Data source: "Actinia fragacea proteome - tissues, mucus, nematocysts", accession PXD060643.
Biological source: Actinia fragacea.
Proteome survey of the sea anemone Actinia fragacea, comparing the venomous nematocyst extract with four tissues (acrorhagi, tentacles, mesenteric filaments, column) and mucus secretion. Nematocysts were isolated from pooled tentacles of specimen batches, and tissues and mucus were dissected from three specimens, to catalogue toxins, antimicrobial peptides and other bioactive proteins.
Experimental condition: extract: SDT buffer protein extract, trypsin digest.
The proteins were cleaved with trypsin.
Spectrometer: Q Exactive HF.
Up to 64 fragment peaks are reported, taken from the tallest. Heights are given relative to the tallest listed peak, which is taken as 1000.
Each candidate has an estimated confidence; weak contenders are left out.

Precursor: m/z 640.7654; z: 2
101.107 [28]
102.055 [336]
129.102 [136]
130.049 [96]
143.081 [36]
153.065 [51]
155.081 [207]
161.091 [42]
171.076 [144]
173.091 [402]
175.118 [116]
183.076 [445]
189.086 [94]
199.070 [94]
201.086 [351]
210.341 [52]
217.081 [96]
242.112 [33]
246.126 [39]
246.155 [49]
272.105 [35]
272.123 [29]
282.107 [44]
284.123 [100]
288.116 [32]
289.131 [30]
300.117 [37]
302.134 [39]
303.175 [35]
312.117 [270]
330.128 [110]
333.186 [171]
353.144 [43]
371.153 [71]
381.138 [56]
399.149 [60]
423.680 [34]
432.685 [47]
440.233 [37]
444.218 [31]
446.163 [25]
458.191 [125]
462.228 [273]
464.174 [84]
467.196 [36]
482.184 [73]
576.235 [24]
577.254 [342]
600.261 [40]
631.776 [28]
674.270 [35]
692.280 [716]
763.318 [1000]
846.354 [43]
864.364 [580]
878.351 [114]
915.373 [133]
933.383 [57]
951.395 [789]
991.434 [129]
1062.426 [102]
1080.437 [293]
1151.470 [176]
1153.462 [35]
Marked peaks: 175.12 -> y1; 246.16 -> y2; 333.19 -> y3; 462.23 -> y4; 577.25 -> y5; 692.28 -> y6; 763.32 -> y7; 864.36 -> y8; 432.69 -> y8 2+; 951.40 -> y9; 1080.44 -> y10; 1151.47 -> y11; 576.24 -> y11 2+; 201.09 -> b2; 330.13 -> b3; 444.22 -> y4-H2O; 674.27 -> y6-H2O; 846.35 -> y8-H2O; 423.68 -> y8-H2O 2+; 933.38 -> y9-H2O; 467.20 -> y9-H2O 2+; 1062.43 -> y10-H2O; 183.08 -> b2-H2O; 312.12 -> b3-H2O; 399.15 -> b4-H2O; 102.06 -> a1; 173.09 -> a2; 302.13 -> a3; 161.09 -> internal-ST-CO; 171.08 -> internal-ST-H2O; 189.09 -> internal-ST; 199.07 -> internal-ES-H2O; 217.08 -> internal-ES; 288.12 -> internal-AES
Candidates: {"EAESTADDESAR": "99%"}
Modified residues: none
Elemental formula: C48H77N15O26
Calculated monoisotopic mass: 1279.5164 Da
Precursor mass error: -0.1 ppm
Cleavages seen: 11 of 11
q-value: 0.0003
Protein match: RNA-binding protein 25-like isoform X1 (LOC116309075, A0A6P8J6Q8)
Observed mass: 1279.516 Da